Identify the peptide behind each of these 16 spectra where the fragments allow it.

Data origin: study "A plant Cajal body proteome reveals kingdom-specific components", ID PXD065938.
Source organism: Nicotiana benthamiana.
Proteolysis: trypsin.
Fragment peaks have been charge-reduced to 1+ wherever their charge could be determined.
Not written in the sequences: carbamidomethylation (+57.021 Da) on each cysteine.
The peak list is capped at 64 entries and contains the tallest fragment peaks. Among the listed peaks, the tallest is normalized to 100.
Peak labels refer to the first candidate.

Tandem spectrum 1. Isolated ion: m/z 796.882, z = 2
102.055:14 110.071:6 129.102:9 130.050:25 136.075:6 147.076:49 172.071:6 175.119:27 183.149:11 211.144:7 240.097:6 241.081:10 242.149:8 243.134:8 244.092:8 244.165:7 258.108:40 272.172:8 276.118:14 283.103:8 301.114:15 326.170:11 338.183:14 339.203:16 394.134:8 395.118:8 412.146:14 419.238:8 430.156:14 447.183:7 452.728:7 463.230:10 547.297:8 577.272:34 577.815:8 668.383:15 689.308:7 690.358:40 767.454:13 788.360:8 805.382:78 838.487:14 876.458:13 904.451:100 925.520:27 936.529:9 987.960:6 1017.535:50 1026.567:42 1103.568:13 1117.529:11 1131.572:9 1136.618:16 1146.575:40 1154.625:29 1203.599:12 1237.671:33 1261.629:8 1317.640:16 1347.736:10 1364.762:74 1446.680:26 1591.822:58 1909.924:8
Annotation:
y1: 175.12
y2: 272.17
y3: 419.24
y5: 547.30
immonium E: 102.06
Leading candidate: GDGTSAENAIQGAFPR via the M+2 peak (40%); alternatively ELGIPM(ox)DELCEIR via the M+2 peak (15%)
More than one sequence is compatible with the scan.
Precursor neutral mass: 1591.749 Da (M+2 peak)

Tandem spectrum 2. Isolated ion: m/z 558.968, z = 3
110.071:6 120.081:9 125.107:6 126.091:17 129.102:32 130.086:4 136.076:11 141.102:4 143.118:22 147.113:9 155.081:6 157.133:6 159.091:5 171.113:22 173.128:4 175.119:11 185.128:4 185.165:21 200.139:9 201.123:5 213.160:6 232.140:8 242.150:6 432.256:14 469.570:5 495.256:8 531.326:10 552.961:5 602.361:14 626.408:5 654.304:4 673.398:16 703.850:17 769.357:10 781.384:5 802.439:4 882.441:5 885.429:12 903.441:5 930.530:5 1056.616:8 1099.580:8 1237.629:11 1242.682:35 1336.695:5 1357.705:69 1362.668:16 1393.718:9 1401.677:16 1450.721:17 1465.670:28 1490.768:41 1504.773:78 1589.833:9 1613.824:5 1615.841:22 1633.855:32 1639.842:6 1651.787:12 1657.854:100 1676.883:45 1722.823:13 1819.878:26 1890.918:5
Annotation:
y1: 175.12
y4: 432.26
y5: 531.33
y6: 602.36
y7: 673.40
b9: 903.44
b9-H2O: 885.43
Leading candidate: IKDDATSATVAAVGSLR (85%)
Chemical formula: C70H123N21O26 | Precursor neutral mass: 1673.882 Da | Order not shown by the fragments: I1-T9, G14-L16

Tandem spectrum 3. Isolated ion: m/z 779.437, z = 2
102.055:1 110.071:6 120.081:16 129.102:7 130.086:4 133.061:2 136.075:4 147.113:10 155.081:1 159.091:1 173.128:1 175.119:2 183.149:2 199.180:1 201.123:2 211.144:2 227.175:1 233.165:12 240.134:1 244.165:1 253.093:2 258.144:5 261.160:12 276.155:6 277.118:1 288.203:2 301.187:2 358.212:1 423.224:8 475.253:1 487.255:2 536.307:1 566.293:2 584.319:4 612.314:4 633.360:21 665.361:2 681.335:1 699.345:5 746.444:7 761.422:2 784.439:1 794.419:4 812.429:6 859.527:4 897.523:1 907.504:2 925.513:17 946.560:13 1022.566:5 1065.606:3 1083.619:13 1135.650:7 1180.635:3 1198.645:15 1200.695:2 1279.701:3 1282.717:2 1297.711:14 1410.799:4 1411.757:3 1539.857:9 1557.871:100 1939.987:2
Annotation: no ion series assigned
Leading candidate: no peptide assigned
Precursor neutral mass: 1556.859 Da

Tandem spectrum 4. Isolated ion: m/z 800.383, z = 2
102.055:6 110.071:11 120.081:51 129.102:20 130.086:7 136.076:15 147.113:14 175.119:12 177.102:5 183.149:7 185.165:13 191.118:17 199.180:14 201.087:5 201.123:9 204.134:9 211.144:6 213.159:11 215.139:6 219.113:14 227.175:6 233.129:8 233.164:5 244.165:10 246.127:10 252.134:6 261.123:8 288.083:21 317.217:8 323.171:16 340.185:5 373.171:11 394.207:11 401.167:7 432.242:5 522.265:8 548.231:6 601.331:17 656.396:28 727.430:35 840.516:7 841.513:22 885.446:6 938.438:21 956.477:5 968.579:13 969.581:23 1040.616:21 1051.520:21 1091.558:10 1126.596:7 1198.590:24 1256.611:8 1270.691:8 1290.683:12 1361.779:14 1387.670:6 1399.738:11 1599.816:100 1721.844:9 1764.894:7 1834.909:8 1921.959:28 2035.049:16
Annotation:
y1: 147.11
y4: 432.24
y8: 938.44
y9: 1051.52
y10: 1198.59
b3: 288.08
b4: 401.17
b5: 548.23
y1-H2O: 129.10
y1-NH3: 130.09
a4: 373.17
immonium E: 102.06
immonium F: 120.08
Leading candidate: N(deam)GDIFICQAFGEVK via the M+1 peak (80%)
Precursor neutral mass: 1598.751 Da (M+1 peak)

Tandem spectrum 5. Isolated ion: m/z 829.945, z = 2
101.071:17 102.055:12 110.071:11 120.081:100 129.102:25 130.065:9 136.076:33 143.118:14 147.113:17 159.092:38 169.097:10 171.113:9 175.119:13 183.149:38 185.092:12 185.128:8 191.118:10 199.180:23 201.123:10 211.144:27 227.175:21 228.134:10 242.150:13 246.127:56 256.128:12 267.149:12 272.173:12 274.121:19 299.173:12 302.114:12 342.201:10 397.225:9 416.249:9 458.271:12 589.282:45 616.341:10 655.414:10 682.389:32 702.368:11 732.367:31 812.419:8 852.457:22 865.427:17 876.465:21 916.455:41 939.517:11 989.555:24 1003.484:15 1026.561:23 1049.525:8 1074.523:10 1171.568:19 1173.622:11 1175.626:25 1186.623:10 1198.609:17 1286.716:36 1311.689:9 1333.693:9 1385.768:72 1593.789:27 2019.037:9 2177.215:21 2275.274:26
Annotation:
y1: 147.11
y8: 876.47
y9: 989.56
y10: 1175.63
y12: 1385.77
b2: 274.12
y1-H2O: 129.10
a2: 246.13
internal PLW: 397.23
immonium E: 102.06
immonium W: 159.09
Leading candidate: CIPLWLSLASLEEK (75%)
Precursor neutral mass: 1657.875 Da

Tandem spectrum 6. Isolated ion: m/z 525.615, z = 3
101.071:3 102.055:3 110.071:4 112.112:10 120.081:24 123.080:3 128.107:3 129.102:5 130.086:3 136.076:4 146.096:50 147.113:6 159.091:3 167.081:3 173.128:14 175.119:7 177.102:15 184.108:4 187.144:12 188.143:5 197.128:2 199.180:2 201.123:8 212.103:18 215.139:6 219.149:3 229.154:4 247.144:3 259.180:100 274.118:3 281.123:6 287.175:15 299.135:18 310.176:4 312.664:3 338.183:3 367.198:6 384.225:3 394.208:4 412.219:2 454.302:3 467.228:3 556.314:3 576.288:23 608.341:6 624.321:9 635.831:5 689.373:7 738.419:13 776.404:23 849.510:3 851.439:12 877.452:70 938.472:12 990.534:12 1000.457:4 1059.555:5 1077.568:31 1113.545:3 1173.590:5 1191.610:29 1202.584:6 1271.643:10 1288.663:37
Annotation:
y1: 175.12
y2: 338.18
y4: 576.29
y5: 689.37
y6: 776.40
y7: 877.45
y8: 990.53
y9: 1077.57
y10: 1191.61
y11: 1288.66
b2: 287.18
b3: 384.23
y9-H2O: 1059.56
y10-H2O: 1173.59
y11-NH3: 1271.64
y11-H2O^2: 635.83
a1: 112.11
a2: 259.18
internal SI-CO: 173.13
internal PN-CO: 184.11
internal IT-CO: 187.14
internal IT-H2O: 197.13
internal SI: 201.12
internal PN: 212.10
internal IT: 215.14
internal PNS-H2O: 281.12
internal PNS: 299.14
internal PNSI: 412.22
immonium H: 110.07
immonium F: 120.08
immonium Y: 136.08
Leading candidate: (+26)-LFPNSITSIHTYR (70%)
Precursor neutral mass: 1573.823 Da

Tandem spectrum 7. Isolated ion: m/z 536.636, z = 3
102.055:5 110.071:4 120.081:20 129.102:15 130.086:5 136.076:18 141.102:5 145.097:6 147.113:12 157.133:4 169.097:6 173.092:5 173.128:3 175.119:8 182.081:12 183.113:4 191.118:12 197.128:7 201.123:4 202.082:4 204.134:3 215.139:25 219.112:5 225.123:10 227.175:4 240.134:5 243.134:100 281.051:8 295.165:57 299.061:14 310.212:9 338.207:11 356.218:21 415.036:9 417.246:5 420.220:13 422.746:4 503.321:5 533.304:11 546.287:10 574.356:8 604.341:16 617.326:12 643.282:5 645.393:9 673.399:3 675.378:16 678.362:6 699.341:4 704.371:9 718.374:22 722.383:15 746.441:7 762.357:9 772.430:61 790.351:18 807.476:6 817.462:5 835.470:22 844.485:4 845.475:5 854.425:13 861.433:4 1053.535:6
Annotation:
y1: 175.12
y4: 420.22
y5: 533.30
y6: 604.34
y7: 675.38
y8: 772.43
b8: 722.38
b9: 835.47
b8-H2O: 704.37
b9-H2O: 817.46
a9: 807.48
internal PAA: 240.13
Leading candidate: KPPAPSGSLPAALSASR via the M+1 peak (90%)
Chemical formula: C70H119N21O22 | Precursor neutral mass: 1606.886 Da (M+1 peak) | Order not shown by the fragments: K1-S8, S14-S16

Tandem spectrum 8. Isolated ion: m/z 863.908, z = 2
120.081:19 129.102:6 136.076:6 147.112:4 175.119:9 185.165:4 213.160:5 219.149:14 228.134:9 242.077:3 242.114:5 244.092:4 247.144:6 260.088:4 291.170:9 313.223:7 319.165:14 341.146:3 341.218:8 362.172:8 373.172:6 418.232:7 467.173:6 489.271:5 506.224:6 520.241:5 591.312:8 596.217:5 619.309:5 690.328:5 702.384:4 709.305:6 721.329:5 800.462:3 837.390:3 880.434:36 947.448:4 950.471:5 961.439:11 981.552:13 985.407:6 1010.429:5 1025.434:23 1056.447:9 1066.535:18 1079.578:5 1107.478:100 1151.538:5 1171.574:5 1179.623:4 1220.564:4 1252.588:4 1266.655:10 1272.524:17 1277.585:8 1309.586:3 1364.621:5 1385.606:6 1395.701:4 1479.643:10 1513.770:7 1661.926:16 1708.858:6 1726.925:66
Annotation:
y1: 175.12
y8: 1025.43
y11: 1309.59
b2: 319.17
b3: 418.23
b4: 489.27
b6: 702.38
y8-CH4SO: 961.44
y9-NH3: 1107.48
a2: 291.17
immonium Y: 136.08
Leading candidate: (ac)-IYVANVPYDM(ox)QAER (30%)
Precursor neutral mass: 1725.801 Da

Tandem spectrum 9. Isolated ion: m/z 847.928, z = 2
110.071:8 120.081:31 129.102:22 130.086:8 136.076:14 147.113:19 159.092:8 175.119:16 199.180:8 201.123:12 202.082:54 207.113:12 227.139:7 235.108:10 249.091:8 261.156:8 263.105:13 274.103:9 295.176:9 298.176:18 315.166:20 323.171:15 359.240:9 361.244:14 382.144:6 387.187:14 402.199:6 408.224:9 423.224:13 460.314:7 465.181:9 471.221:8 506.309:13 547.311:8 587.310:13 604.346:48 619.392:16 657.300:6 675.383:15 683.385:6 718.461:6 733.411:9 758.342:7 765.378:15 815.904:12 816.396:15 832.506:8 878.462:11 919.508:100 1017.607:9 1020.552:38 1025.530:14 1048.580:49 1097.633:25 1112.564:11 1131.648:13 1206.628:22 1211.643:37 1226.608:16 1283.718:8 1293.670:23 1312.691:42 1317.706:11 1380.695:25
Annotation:
y1: 175.12
y3: 359.24
y4: 506.31
y5: 619.39
y6: 718.46
y7: 832.51
y9: 1048.58
y10: 1211.64
y11: 1312.69
b2: 235.11
b3: 382.14
b4-H2O: 465.18
a2: 207.11
immonium F: 120.08
immonium Y: 136.08
Leading candidate: SFM(ox)TYESNVLFALR via the M+1 peak (90%)
Chemical formula: C77H116N18O23S | Precursor neutral mass: 1693.841 Da (M+1 peak) | Order not shown by the fragments: S1-F2, E6-S7, A12-L13

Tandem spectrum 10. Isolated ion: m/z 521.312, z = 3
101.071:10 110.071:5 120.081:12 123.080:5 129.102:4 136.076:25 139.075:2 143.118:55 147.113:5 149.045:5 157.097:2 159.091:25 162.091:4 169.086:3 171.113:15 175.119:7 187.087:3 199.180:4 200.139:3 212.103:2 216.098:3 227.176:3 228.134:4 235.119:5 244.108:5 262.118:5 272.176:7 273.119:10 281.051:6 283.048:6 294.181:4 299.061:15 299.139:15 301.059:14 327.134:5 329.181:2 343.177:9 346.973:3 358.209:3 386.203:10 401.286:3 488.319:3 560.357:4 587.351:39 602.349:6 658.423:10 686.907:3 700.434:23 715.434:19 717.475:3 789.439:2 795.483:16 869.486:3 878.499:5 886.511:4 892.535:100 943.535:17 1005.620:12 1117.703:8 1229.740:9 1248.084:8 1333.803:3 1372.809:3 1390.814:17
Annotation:
y1: 175.12
y3: 401.29
y4: 488.32
y6: 658.42
y7: 795.48
y8: 892.54
y9: 1005.62
y12: 1333.80
y13: 1390.81
b2: 171.11
b3: 228.13
y11-NH3: 1229.74
y13-H2O: 1372.81
y13-H2O^2: 686.91
a2: 143.12
a3: 200.14
internal LL-CO: 199.18
internal SQ: 216.10
internal LL: 227.18
internal PH: 235.12
internal GSQ: 273.12
internal SQL: 329.18
internal LGSQ: 386.20
immonium Q: 101.07
immonium H: 110.07
Leading candidate: GLGSQLLPHVASIIR via the M+1 peak (99%)
Chemical formula: C70H121N21O19 | Precursor neutral mass: 1560.914 Da (M+1 peak) | Order not shown by the fragments: G1-L2, S4-L6, V10-A11

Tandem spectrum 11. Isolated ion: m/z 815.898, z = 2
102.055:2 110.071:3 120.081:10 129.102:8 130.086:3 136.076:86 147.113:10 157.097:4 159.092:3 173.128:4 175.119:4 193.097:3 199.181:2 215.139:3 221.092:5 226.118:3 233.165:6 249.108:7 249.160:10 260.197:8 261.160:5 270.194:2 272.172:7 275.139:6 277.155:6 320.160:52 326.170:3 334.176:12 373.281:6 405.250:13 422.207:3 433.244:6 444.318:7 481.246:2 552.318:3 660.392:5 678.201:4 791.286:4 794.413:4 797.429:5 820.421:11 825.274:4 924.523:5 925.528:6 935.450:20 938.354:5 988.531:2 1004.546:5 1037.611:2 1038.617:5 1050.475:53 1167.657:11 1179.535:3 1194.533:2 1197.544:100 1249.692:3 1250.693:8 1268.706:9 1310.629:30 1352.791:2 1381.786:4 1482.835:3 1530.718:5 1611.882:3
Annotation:
y1: 147.11
y2: 260.20
y3: 373.28
y4: 444.32
y6: 660.39
y7: 820.42
y8: 935.45
y9: 1050.48
y10: 1197.54
y11: 1310.63
y13: 1530.72
b2: 157.10
b3: 320.16
b4: 433.24
y1-NH3: 130.09
y10-H2O: 1179.54
a2: 129.10
a4: 405.25
internal GY-CO: 193.10
internal GY: 221.09
internal LF-CO: 233.17
internal YL-CO: 249.16
internal LF: 261.16
internal YL: 277.16
internal GYL: 334.18
internal GYLF: 481.25
immonium E: 102.06
immonium F: 120.08
immonium Y: 136.08
Leading candidate: VGYLFDDCSEALLK via the M+1 peak (99%)
Chemical formula: C73H112N16O24S | Precursor neutral mass: 1629.781 Da (M+1 peak) | Order not shown by the fragments: S9-E10

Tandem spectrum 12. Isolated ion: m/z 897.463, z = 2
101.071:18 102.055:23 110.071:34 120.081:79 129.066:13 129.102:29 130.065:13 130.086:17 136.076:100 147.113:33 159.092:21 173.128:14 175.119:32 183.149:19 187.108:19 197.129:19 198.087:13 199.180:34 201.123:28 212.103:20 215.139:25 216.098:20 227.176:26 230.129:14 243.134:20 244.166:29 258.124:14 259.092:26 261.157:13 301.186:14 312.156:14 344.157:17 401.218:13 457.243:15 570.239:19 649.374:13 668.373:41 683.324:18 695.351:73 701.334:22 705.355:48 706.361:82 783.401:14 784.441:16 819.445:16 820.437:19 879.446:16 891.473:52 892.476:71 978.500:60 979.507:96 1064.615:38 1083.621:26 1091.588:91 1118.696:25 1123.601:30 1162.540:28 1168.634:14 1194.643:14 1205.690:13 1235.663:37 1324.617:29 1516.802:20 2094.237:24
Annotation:
y5: 695.35
y7: 891.47
y8: 978.50
y9: 1091.59
b2: 243.13
b6: 701.33
b5-H2O: 570.24
b6-H2O: 683.32
a1: 102.06
a2: 215.14
immonium F: 120.08
y7+i: 892.48
y8+i: 979.51
Leading candidate: ELEESLLSPVPFERF via the M+2 peak (90%)
Chemical formula: C83H126N18O26 | Precursor neutral mass: 1792.911 Da (M+2 peak) | Order not shown by the fragments: E1-L2, E3-L6, P9-V10, P11-F15

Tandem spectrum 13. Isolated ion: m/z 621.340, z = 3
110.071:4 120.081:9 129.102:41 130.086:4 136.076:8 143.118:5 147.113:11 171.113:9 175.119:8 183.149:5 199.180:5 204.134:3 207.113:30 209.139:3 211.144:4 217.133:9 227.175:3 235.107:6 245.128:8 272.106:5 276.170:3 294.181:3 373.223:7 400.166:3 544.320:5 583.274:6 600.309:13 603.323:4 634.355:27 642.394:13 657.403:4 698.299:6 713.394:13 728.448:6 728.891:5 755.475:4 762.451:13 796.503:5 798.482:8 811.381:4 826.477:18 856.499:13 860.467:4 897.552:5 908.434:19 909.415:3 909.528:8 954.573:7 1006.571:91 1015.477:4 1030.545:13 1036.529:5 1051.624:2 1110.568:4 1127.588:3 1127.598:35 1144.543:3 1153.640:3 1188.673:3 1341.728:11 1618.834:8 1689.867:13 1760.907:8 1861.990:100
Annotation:
y1: 147.11
y2: 204.13
y5: 583.27
y6: 698.30
y7: 811.38
y8: 908.43
y9: 1036.53
b6: 600.31
b7: 713.39
b8: 826.48
b9: 954.57
b10: 1051.62
y1-H2O: 129.10
y1-NH3: 130.09
a8: 798.48
p: 1861.99
immonium Y: 136.08
Leading candidate: RTAVGDLLKPLN(deam)SEYGK (98%)
Chemical formula: C82H136N22O27 | Precursor neutral mass: 1860.998 Da | Order not shown by the fragments: R1-D6, S13-Y15

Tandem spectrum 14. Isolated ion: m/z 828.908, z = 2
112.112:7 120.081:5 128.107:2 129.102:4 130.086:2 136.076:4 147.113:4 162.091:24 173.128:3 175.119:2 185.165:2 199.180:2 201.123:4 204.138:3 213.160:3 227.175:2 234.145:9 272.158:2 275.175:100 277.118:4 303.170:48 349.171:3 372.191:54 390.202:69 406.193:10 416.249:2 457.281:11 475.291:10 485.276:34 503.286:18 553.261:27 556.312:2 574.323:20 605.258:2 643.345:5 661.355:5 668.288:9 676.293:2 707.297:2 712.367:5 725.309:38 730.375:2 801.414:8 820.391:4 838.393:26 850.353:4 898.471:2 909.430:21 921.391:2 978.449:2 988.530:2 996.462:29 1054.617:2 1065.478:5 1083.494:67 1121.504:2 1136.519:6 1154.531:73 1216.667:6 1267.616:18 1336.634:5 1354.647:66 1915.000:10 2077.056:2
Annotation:
y1: 147.11
y2: 234.15
y3: 349.17
y4: 406.19
y5: 553.26
y6: 668.29
y7: 725.31
y8: 838.39
y9: 909.43
y10: 996.46
y11: 1083.49
y12: 1154.53
y13: 1267.62
y14: 1354.65
b2: 303.17
b3: 390.20
b4: 503.29
b5: 574.32
b6: 661.36
y1-H2O: 129.10
y1-NH3: 130.09
y7-H2O: 707.30
y10-H2O: 978.45
y11-H2O: 1065.48
y12-H2O: 1136.52
y14-H2O: 1336.63
b3-H2O: 372.19
b4-H2O: 485.28
b5-H2O: 556.31
b6-H2O: 643.35
b7-H2O: 730.38
b8-H2O: 801.41
a1: 112.11
a2: 275.18
a4: 475.29
p-NH3^2: 820.39
internal SI-CO: 173.13
internal SI: 201.12
internal SIA: 272.16
immonium F: 120.08
immonium Y: 136.08
Leading candidate: (+26)-LYSIASSALGDFGDSK (75%)
Precursor neutral mass: 1655.801 Da

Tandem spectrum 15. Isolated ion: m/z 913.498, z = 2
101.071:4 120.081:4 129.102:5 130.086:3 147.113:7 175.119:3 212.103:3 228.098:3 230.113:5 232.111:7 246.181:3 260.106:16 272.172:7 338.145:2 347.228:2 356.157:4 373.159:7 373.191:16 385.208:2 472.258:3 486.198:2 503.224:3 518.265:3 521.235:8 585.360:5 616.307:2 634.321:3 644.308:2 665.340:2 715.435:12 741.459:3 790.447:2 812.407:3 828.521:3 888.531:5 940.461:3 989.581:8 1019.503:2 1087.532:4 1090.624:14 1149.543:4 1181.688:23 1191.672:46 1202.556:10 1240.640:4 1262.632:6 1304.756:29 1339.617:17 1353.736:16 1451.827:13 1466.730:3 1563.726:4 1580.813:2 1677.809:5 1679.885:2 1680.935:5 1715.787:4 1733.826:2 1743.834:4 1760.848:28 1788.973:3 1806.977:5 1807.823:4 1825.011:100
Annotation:
y1: 147.11
y2: 246.18
y5: 585.36
y6: 741.46
y7: 888.53
y8: 989.58
y9: 1090.62
y10: 1191.67
y11: 1304.76
y12: 1451.83
y13^2: 790.45
y14: 1680.94
b5: 521.24
b6: 634.32
b11: 1240.64
b13: 1466.73
y1-H2O: 129.10
y1-NH3: 130.09
b3-H2O: 228.10
b4-H2O: 356.16
b5-H2O: 503.22
b6-H2O: 616.31
immonium Q: 101.07
immonium F: 120.08
Leading candidate: GSTQFITTTFRPELVK via the M+1 peak (99%)
Chemical formula: C83H133N21O25 | Precursor neutral mass: 1824.981 Da (M+1 peak) | Order not shown by the fragments: G1-S2, P12-E13

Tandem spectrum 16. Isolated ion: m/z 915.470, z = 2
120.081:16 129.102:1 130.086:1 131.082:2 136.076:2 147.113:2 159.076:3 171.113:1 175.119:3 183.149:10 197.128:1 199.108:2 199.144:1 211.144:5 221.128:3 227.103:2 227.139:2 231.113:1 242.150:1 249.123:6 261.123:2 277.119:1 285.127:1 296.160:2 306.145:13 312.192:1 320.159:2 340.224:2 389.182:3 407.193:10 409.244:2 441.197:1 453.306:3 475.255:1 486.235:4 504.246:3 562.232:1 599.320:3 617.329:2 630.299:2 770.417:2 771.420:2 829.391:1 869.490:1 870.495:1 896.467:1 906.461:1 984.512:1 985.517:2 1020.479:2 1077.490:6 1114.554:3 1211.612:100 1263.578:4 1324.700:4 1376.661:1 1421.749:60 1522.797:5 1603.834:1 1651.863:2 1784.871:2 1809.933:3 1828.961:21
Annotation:
y1: 175.12
y6: 770.42
y7: 869.49
y8: 984.51
b2: 159.08
b3: 306.15
b4: 407.19
b5: 504.25
b6: 617.33
b4-H2O: 389.18
b5-H2O: 486.24
b6-H2O: 599.32
a2: 131.08
immonium F: 120.08
y6+i: 771.42
y7+i: 870.50
y8+i: 985.52
Leading candidate: SAFTPIPEDVFSTLFR via the M+3 peak (99%)
Chemical formula: C86H127N19O25 | Precursor neutral mass: 1828.925 Da (M+3 peak) | Order not shown by the fragments: S1-A2, P7-E8, F11-F15